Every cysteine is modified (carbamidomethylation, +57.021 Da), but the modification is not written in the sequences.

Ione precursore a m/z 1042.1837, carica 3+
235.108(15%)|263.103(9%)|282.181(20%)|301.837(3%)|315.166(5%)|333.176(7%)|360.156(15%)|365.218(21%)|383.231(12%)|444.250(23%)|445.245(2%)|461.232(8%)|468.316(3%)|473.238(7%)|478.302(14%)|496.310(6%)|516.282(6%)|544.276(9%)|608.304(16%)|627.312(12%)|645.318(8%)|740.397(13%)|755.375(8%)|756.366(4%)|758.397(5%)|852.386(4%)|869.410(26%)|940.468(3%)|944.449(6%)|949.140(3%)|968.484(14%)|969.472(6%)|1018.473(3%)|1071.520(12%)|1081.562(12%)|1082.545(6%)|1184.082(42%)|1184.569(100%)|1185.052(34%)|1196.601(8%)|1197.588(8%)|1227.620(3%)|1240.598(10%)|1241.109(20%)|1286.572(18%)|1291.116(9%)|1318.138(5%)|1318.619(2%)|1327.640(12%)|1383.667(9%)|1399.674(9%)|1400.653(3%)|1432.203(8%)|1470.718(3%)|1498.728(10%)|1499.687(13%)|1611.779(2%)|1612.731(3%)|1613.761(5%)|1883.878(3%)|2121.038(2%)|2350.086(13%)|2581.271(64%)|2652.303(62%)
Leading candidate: DFPLATLPETRPETSCLDIVNFFQEGK - almost certain
Mods: only the fixed ones
Chemical formula: C140H214N34O45S
Calculated monoisotopic mass: 3123.5223 Da
Mass error: +2.2 ppm
Cleavages seen: 15 of 26
Organism: Sordaria macrospora
Order not shown by the fragments: D1-F2, P8-R11, P12-L17, E25-K27
Marked peaks:
a2: 235.108
b2: 263.103
int. PLA: 282.181
y3-H2O: 315.166
y3: 333.176
b3: 360.156
int. PLAT: 383.231
a4: 445.245
y4: 461.232
b4: 473.238
int. PLATL: 496.310
a5: 516.282
b5: 544.276
y5: 608.304
b6-H2O: 627.312
b6: 645.318
b7-H2O: 740.397
y6: 755.375
b7: 758.397
y7-NH3: 852.386
y7: 869.410
y8: 968.484
y9: 1081.562
y20^2: 1184.082
y10: 1196.601
y21^2: 1240.598
y21^2 13C: 1241.109
y22^2: 1291.116
y23-NH3^2: 1318.138
y16: 1883.878
y20-NH3: 2350.086
y22: 2581.271
y23: 2652.303

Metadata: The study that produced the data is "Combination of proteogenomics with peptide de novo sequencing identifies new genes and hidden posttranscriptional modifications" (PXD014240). Sampled organism(s): Sordaria macrospora. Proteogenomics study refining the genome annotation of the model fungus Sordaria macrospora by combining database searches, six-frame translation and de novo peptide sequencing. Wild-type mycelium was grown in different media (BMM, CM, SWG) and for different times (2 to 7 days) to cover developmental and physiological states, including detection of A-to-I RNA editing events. Conditions of this sample: strain: R19027 (wild type); genotype: wild type; genome: PRJNA391581; material: mycelium; time: 7 days; medium: BMM liquid medium; method: trypsin digestion, pH 8. Protease: trypsin.